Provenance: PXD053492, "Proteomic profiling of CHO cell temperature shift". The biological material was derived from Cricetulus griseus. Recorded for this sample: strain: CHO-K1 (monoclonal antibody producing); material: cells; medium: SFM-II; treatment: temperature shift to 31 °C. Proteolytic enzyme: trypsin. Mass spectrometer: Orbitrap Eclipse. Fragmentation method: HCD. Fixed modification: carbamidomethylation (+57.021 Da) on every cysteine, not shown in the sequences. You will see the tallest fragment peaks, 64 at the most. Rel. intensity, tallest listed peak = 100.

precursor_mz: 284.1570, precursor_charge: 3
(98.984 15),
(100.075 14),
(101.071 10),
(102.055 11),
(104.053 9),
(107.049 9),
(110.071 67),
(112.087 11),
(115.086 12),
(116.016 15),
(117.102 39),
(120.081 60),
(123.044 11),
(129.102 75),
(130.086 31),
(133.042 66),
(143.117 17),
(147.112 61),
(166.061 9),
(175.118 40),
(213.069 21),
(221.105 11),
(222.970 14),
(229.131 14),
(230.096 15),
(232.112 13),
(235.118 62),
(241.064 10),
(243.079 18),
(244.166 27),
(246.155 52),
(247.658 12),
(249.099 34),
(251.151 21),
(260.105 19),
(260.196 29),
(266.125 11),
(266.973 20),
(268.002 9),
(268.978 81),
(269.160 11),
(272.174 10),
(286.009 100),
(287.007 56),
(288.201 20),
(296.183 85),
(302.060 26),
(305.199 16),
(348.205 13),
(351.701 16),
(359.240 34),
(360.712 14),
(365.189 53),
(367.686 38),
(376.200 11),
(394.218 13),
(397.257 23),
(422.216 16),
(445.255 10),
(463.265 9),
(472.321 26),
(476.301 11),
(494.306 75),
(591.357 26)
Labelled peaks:
147.112: y1 +K
260.196: y2 +L
397.257: y3 +H
494.306: y4 +P
247.658: y4++
591.357: y5 +P
296.183: y5++
376.200: y6++ +C
260.105: b2 +VC
129.102: y1-H2O
130.086: y1-NH3
367.686: y6-NH3++
232.112: a2
348.205: int. PHL
445.255: int. PPHL
110.071: imm. H
133.042: imm. C(cam)
Peptide call: VCPPHLK
Conf.: 99%
Next best: none in contention
PTMs: only the fixed ones | Mass error: -4.6 ppm | Explained intensity: 37% | Cleavages seen: 6 of 6 | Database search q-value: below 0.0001 | Stretches of unproven order: none